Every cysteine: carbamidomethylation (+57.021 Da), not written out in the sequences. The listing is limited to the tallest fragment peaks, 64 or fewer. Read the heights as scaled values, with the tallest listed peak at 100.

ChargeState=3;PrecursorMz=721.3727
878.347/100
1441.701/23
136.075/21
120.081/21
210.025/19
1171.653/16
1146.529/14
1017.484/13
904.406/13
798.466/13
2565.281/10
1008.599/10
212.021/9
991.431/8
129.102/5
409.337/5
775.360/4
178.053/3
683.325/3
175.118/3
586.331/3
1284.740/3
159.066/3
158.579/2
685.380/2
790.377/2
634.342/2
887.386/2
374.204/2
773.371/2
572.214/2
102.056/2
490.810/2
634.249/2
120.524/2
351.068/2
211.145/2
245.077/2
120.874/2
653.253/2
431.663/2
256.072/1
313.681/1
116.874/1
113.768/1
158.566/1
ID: LKAGDTVIPLYIPQCGECK
Conf.: very likely
Alternative assignments: none
Modifications: only the fixed ones
Chemical formula: C95H156N24O29S2
Calculated monoisotopic mass: 2161.0911 Da
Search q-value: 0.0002
Protein's organism: Homo sapiens
Neutral mass: 2161.096 Da
Assignments: 102.056: E immonium; 129.102: y1-H2O; 136.075: Y immonium; 374.204: PLY internal; 586.331: b6; 685.380: b7; 798.466: b8; 878.347: y7; 991.431: y8; 1008.599: b10; 1171.653: b11; 1284.740: b12

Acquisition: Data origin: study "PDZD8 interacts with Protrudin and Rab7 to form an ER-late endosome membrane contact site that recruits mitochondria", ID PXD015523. Organism: Homo sapiens. Conditions of this sample: strain: HCT116; material: cells; treatment: DSP crosslinking; extract: immunoprecipitation, on-bead tryptic digest. Proteins were proteolysed with trypsin. Note that the instrument was Q Exactive Plus. These are deconvoluted peaks, so an ion of higher charge, the precursor included, can appear at its 1+ m/z.